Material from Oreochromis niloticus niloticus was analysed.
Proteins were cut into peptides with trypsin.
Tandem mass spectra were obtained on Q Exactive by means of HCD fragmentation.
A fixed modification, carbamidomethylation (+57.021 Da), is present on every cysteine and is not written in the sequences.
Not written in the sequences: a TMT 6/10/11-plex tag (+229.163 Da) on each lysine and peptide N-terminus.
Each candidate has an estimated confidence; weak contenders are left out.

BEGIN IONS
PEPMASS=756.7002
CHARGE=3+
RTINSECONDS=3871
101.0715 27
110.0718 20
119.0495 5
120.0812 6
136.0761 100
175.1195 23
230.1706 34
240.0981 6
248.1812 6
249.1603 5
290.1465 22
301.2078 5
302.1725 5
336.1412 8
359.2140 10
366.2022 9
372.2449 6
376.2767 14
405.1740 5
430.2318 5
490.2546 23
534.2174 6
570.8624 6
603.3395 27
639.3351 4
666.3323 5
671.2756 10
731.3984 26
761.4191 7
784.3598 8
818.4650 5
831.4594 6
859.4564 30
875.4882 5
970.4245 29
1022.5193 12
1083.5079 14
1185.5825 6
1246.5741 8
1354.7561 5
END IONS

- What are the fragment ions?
  imm Q = 101.0715, imm H = 110.0718, imm Y = 136.0761, y1 = 175.1195, whole tag = 230.1706, y2 = 290.1465, y5^2 = 336.1412, b1 = 359.2140, y3 = 405.1740, b2 = 490.2546, y4 = 534.2174, b3 = 603.3395, y5 = 671.2756, b4 = 731.3984, y6 = 784.3598, a5 = 831.4594, b5 = 859.4564, y8 = 970.4245, b6 = 1022.5193, y9 = 1083.5079, b7 = 1185.5825, y10 = 1246.5741

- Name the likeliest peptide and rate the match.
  {"EMLQQYYIGELHEDDR": "99%"}

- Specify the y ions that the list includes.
  y1, y2, y3, y4, y5, y6, y8, y9 and y10.

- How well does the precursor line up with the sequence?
  From the calculated m/z, 756.6983, an error of +2.5 ppm follows.

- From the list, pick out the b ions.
  b1, b2, b3, b4, b5, b6 and b7.